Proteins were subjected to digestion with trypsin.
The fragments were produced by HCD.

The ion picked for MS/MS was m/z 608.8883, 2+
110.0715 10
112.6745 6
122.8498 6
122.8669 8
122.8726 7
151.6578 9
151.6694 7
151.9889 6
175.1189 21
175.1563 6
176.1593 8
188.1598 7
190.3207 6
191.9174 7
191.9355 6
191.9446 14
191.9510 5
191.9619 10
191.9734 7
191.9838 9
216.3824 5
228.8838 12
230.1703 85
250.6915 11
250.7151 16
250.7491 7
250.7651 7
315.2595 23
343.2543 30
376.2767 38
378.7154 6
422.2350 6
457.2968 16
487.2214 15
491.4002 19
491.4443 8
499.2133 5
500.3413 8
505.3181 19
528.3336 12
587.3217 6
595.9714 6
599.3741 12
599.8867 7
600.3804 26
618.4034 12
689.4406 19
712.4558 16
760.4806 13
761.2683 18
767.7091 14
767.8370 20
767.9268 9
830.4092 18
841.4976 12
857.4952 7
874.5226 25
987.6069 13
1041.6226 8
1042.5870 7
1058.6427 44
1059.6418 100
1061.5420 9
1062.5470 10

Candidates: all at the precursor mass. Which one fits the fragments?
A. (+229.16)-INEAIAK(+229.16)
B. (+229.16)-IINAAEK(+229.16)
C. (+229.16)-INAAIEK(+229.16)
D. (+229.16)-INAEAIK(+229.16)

(+229.16)-INAAIEK(+229.16), labeled C.

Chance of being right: 99%
Peaks accounted for:
y1+: 376.2767
y2+: 505.3181
y3+: 618.4034
y4+: 689.4406
y5+: 760.4806
y6+: 874.5226
b1+: 343.2543
b2+: 457.2968
b3+: 528.3336
b4+: 599.3741
b5+: 712.4558
b6+: 841.4976
y6-NH3+: 857.4952
a1+: 315.2595
a3+: 500.3413
precursor-H2O++: 599.8867
precursor-NH3++: 600.3804
cleaved tag: 230.1703